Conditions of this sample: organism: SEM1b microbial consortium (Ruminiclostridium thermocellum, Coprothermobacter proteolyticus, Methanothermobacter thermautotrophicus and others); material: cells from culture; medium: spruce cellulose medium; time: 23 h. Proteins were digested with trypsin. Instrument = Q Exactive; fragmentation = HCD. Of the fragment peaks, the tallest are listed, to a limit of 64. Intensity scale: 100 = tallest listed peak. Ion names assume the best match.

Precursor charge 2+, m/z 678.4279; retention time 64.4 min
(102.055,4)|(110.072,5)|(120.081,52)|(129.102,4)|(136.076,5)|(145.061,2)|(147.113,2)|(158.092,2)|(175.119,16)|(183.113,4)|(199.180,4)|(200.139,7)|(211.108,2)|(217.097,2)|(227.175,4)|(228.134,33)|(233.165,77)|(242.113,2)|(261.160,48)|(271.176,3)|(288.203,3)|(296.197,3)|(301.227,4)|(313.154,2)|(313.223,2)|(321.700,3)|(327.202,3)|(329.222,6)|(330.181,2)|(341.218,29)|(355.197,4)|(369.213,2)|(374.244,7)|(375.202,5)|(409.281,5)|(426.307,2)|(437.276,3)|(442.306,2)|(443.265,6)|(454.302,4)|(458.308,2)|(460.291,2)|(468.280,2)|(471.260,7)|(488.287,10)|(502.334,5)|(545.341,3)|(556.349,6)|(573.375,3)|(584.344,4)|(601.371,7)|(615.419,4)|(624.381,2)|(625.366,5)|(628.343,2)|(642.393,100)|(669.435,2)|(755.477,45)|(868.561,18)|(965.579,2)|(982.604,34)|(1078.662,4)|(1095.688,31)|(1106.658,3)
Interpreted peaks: 175.12 is y1+, 288.20 is y2+, 458.31 is y4+, 545.34 is y5+, 642.39 is y6+, 321.70 is y6++, 755.48 is y7+, 868.56 is y8+, 982.60 is y9+, 1095.69 is y10+, 261.16 is b2+, 374.24 is b3+, 488.29 is b4+, 601.37 is b5+, 158.09 is y1-NH3+, 271.18 is y2-NH3+, 624.38 is y6-H2O+, 625.37 is y6-NH3+, 965.58 is y9-NH3+, 1078.66 is y10-NH3+, 471.26 is b4-NH3+, 584.34 is b5-NH3+, 233.17 is a2+, 460.29 is a4+, 573.38 is a5+, 145.06 is internal-SG, 199.18 is internal-IL-CO, 200.14 is internal-LN-CO, 227.18 is internal-IL, 228.13 is internal-LN, 242.11 is internal-PSG, 341.22 is internal-ILN, 355.20 is internal-LPSG, 454.30 is internal-ILNL, 468.28 is internal-PSGIL, 120.08 is F immonium
Sequence: FILNLLPSGILR
Probability: 99%
Next best: none
Chemical formula: C65H110N16O15
Monoisotopic mass: 1354.8337 Da
Error: +5.6 ppm
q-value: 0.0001
Protein match: Adenylosuccinate synthetase (purA, L7VQU9)
Location: 49-60
Measured neutral mass: 1354.841 Da